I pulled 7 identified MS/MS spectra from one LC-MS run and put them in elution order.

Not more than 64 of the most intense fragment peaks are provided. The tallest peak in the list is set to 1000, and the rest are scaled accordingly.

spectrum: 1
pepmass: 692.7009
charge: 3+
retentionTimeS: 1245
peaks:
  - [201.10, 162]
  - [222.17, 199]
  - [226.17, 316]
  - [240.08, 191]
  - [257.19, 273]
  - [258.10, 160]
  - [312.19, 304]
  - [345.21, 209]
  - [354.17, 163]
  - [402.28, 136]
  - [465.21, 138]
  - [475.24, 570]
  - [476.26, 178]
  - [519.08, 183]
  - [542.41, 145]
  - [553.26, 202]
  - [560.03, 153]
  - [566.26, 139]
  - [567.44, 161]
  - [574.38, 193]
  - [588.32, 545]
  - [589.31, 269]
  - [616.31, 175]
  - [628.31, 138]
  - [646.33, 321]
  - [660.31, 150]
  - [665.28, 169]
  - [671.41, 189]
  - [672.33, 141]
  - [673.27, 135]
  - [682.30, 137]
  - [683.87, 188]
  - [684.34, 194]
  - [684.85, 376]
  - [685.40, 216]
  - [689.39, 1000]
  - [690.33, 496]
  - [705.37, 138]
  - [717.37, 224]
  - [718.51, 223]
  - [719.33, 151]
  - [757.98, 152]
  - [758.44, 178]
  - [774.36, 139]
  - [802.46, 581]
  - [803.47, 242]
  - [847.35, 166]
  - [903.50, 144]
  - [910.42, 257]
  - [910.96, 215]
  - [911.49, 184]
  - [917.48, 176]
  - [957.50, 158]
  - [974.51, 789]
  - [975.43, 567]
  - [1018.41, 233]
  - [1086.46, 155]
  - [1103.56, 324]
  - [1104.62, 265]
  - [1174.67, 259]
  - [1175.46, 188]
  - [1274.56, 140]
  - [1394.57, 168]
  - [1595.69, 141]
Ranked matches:
1. KKPKAEGYAEGDLTLYHR: very high, 99%
Precursor error: +0.4 ppm | Cleavages seen: 13 of 17 | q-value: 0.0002 | Protein's organism: Homo sapiens | Order taken from the database: K4-A5, G7-Y8, H17-R18
Interpreted peaks:
- 240.08: b2-NH3
- 257.19: b2
- 312.19: y2
- 345.21: y5^2
- 354.17: b3
- 475.24: y3
- 476.26: y3+i
- 553.26: b5
- 588.32: y4
- 589.31: y4+i
- 660.31: y11-H2O^2
- 671.41: y5-H2O
- 682.30: b6
- 685.40: b13-H2O^2
- 689.39: y5
- 690.33: y5+i
- 802.46: y6
- 803.47: y6+i
- 910.42: y16^2
- 917.48: y7
- 957.50: y8-NH3
- 974.51: y8
- 975.43: y8+i
- 1103.56: y9
- 1104.62: y9+i
- 1174.67: y10
- 1274.56: b12
- 1394.57: y12

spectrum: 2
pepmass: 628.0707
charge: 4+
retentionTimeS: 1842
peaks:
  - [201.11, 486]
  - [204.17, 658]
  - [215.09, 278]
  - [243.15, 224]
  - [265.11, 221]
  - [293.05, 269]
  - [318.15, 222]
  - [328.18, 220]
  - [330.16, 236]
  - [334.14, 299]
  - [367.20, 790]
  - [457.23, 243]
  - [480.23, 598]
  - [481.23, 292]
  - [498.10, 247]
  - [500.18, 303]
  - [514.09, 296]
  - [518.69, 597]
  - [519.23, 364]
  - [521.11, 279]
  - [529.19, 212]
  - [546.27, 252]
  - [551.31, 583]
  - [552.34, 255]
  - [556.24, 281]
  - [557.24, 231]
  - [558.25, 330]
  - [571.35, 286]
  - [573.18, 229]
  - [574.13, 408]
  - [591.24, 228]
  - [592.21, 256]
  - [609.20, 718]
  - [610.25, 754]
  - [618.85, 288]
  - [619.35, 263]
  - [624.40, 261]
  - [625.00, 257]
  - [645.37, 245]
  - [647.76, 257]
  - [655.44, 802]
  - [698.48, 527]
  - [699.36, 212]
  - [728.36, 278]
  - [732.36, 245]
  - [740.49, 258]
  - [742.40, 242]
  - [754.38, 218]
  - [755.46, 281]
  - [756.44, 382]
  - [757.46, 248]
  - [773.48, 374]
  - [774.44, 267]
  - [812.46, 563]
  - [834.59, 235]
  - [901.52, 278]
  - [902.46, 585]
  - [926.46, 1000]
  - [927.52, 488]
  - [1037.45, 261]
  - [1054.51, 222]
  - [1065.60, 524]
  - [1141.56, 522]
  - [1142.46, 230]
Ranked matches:
1. TIANM(ox)FGSSEKETIELSPTGRPK: high, 90%
Precursor error: +0.3 ppm | Cleavages seen: 7 of 22 | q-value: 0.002 | Protein's organism: Homo sapiens | Order taken from the database: T1-I2, A3-E10, E12-L16, G20-K23
Interpreted peaks:
- 215.09: b2
- 328.18: y6^2
- 457.23: y4
- 529.19: b5-H2O or y14^3
- 558.25: y5
- 592.21: b11^2
- 655.44: y6
- 728.36: y13^2
- 742.40: y7
- 754.38: b14-H2O^2
- 1037.45: b10-NH3
- 1054.51: b10

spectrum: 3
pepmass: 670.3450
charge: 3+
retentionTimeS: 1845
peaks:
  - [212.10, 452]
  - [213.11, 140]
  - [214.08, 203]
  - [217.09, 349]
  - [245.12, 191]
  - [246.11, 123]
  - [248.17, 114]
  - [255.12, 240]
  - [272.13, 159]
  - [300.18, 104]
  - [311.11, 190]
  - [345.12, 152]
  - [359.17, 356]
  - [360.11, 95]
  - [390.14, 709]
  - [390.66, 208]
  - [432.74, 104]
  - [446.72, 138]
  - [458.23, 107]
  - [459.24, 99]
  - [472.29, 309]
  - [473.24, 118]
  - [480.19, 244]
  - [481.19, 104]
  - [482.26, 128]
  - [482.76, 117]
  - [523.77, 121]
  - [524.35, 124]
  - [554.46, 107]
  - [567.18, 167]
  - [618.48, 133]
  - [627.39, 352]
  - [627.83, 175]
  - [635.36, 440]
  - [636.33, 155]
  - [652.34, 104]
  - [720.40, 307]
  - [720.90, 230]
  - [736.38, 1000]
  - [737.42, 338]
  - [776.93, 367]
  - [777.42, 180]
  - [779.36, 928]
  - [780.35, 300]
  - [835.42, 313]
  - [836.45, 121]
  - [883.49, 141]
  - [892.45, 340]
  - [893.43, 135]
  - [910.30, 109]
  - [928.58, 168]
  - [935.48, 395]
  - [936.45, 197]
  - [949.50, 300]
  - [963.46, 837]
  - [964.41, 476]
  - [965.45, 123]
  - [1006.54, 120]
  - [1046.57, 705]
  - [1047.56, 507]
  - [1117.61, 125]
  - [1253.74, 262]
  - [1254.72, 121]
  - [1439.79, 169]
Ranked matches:
1. ARHDSPDLAPNVTYSLPR: very high, 99%
Precursor error: +0.3 ppm | Cleavages seen: 11 of 17 | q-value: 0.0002 | Protein's organism: Homo sapiens | Order taken from the database: A1-D4, P6-D7, S15-L16, P17-R18
Interpreted peaks:
- 255.12: y2-NH3
- 272.13: y2
- 390.14: b7^2
- 446.72: b8^2
- 472.29: y4
- 473.24: y4+i
- 480.19: b4
- 481.19: b4+i
- 482.26: b9^2
- 523.77: y9^2
- 567.18: b5
- 635.36: y5
- 736.38: y6
- 737.42: y6+i
- 779.36: b7
- 780.35: b7+i
- 835.42: y7
- 836.45: y7+i
- 892.45: b8
- 893.43: b8+i
- 949.50: y8
- 963.46: b9
- 964.41: b9+i
- 1046.57: y9
- 1047.56: y9+i
- 1117.61: y10

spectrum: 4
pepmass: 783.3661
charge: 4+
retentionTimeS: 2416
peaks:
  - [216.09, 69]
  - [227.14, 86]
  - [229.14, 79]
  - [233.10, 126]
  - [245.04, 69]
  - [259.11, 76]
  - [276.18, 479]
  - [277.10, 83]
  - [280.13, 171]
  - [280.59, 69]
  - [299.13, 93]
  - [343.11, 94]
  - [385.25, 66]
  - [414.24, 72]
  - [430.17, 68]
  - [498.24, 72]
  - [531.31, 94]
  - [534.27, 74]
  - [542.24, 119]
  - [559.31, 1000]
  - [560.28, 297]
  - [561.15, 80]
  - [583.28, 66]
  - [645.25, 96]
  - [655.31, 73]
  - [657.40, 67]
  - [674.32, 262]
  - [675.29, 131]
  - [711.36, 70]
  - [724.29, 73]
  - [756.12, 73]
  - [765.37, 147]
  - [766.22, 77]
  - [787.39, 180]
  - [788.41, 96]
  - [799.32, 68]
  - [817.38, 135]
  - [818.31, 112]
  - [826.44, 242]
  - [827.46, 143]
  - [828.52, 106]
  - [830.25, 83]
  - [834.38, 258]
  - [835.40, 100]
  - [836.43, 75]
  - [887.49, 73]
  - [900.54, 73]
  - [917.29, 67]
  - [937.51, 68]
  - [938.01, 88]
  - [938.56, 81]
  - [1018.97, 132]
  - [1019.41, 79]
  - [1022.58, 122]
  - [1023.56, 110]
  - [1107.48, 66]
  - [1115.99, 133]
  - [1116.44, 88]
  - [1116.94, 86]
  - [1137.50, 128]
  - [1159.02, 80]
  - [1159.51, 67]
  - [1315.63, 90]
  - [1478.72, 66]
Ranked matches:
1. KFEEEGNPYYSSARVWDDGIIDPADTR: high, 90%
Precursor error: +1.2 ppm | Cleavages seen: 10 of 26 | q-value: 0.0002 | Protein's organism: Homo sapiens | Order taken from the database: K1-E4, E5-N7, P8-Y9, S11-R14, V15-G19, P23-T26
Interpreted peaks:
- 276.18: y2 or b2
- 280.13: y5^2
- 534.27: b4
- 542.24: y5-NH3
- 559.31: y5
- 560.28: y5+i
- 645.25: b5-H2O
- 674.32: y6
- 675.29: y6+i
- 787.39: y7
- 788.41: y7+i
- 817.38: b7-NH3
- 830.25: b14^2
- 834.38: b7
- 835.40: b7+i
- 900.54: y8
- 937.51: y17^2
- 1018.97: y18^2
- 1115.99: b19^2
- 1478.72: b26^2

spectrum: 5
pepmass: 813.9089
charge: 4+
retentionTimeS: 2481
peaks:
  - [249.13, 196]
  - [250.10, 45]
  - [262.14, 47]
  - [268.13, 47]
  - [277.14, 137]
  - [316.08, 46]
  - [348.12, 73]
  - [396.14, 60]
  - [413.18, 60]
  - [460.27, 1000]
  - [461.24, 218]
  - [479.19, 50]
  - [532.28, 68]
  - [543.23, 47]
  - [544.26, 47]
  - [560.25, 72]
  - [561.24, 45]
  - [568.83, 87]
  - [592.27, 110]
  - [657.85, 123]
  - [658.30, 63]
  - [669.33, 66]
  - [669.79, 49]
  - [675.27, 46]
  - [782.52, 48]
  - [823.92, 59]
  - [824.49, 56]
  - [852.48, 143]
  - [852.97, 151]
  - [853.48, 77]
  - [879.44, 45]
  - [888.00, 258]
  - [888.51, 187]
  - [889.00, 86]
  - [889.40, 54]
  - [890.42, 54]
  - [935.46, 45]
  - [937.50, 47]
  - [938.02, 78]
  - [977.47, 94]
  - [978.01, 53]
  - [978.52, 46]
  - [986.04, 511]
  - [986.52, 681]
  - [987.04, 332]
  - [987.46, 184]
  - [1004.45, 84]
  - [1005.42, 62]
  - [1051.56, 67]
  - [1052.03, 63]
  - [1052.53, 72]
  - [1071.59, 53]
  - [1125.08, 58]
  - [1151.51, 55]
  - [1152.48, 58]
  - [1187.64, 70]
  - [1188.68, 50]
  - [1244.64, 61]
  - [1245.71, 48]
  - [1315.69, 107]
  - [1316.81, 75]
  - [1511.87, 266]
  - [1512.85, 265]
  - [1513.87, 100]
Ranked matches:
1. IYAEDPSNNFMPVAGPLVHLSTPRADPSTR: very high, 99%
Precursor error: +1.0 ppm | Cleavages seen: 11 of 29 | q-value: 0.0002 | Protein's organism: Homo sapiens | Order taken from the database: I1-Y2, E4-D5, P6-N9, V13-A14, P16-V18, H19-D26, P27-R30
Interpreted peaks:
- 249.13: a2
- 277.14: b2
- 348.12: b3
- 460.27: y4
- 461.24: y4+i
- 568.83: y16^3
- 592.27: b5
- 657.85: y19^3
- 669.33: y12^2
- 823.92: y15^2
- 852.48: y16^2 or b16^2
- 888.00: y17^2 or y25^3
- 937.50: y18^2
- 977.47: y19-H2O^2 or y19-NH3^2
- 986.04: y19^2
- 1004.45: b9
- 1005.42: b9+i
- 1051.56: y20^2
- 1125.08: y21^2
- 1151.51: b10

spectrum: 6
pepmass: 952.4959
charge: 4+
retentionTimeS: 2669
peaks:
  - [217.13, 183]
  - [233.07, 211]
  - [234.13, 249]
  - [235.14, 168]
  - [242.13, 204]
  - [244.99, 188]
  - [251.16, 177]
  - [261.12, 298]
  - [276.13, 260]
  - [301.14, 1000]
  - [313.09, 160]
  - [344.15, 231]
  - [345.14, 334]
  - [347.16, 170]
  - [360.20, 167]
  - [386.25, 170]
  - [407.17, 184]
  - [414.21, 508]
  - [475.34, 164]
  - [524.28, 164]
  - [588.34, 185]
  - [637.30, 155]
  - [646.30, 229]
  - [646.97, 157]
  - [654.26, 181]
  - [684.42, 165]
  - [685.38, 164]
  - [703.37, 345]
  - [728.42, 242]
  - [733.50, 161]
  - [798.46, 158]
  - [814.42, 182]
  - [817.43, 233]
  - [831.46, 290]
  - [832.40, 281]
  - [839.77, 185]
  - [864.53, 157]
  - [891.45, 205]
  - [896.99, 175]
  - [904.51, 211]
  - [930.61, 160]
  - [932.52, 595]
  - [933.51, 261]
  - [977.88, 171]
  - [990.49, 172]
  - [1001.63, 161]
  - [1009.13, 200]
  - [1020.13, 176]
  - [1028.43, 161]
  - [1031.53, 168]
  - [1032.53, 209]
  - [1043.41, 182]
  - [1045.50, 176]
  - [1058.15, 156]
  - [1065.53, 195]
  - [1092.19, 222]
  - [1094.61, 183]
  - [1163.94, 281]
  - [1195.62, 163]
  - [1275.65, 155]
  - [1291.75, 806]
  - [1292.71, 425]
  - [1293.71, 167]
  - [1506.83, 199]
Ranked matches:
1. TAQIMFQAYGDKQGPLHGMLINTPYVTKDLLQSK: high, 90%
Precursor error: +0.3 ppm | Cleavages seen: 13 of 33 | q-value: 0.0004 | Protein's organism: Homo sapiens | Order taken from the database: T1-Q3, M5-A8, Y9-L20, N22-T23, P24-Y25, L31-Q32, S33-K34
Interpreted peaks:
- 217.13: y2-NH3
- 234.13: y2
- 301.14: b3
- 344.15: y3-H2O
- 345.14: y3-NH3
- 386.25: a4
- 414.21: b4
- 475.34: y4
- 588.34: y5
- 703.37: y6
- 814.42: y7-NH3
- 831.46: y7
- 891.45: b8
- 932.52: y8
- 933.51: y8+i
- 1031.53: y9
- 1094.61: b20^2
- 1291.75: y11
- 1292.71: y11+i
- 1506.83: y13

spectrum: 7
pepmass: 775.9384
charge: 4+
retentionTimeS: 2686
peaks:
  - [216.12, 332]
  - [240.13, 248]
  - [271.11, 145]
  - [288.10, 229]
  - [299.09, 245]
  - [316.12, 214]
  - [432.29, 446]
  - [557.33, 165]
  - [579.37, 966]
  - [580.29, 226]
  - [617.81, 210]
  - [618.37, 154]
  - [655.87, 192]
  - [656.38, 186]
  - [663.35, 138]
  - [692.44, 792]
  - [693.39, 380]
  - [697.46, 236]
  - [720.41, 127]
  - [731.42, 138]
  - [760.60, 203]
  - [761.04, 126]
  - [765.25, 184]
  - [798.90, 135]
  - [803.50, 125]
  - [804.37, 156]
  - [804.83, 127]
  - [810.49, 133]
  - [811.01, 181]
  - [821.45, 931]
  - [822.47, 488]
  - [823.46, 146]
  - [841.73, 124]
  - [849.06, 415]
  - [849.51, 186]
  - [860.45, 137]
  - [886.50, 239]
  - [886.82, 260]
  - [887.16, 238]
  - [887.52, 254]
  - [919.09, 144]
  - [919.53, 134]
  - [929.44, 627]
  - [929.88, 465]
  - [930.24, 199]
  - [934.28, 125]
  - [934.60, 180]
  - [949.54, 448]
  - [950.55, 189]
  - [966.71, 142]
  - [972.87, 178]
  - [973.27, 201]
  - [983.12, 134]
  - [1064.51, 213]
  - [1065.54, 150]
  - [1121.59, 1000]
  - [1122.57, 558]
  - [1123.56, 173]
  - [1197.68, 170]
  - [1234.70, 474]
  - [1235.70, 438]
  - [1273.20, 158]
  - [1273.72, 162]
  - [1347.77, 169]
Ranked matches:
1. WEKLDNFINRPVKLIIGDKEIFGISR: very high, 99%
Precursor error: +0.4 ppm | Cleavages seen: 14 of 25 | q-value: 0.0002 | Protein's organism: Escherichia coli | Order taken from the database: W1-E2, N6-K13, G23-R26
Interpreted peaks:
- 288.10: a2
- 316.12: b2
- 432.29: y4
- 557.33: b4
- 579.37: y5
- 580.29: y5+i
- 617.81: y11^2
- 692.44: y6
- 693.39: y6+i
- 731.42: y13^2
- 761.04: b19^3
- 810.49: y21^3
- 821.45: y7
- 822.47: y7+i
- 849.06: y22^3
- 886.82: y23^3
- 929.44: y24^3
- 934.28: b15^2
- 949.54: y8
- 950.55: y8+i
- 1064.51: y9
- 1065.54: y9+i
- 1121.59: y10
- 1122.57: y10+i
- 1234.70: y11
- 1235.70: y11+i
- 1273.20: y22^2
- 1347.77: y12

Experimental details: Organism of origin: Homo sapiens. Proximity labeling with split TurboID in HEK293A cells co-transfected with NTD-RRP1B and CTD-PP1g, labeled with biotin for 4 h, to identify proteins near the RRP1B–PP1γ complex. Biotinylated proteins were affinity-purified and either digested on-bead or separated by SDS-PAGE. Streptavidin-agarose affinity purification of biotinylated proteins from one 15 cm dish; on-bead tryptic digestion; LC-MS/MS on LTQ Orbitrap with 45 or 60 min gradients; MaxQuant analysis. Conditions of this sample: strain: HEK293A; material: cells; genotype: co-transfected NTD-RRP1B and CTD-PP1g split TurboID; treatment: biotin labeling; time: 4 h biotin labeling; extract: streptavidin affinity purification, on-bead digestion. Protease: trypsin. Acquisition details: instrument LTQ Orbitrap, fragmentation HCD. MS2 resolution: low (0.5 m/z tolerance).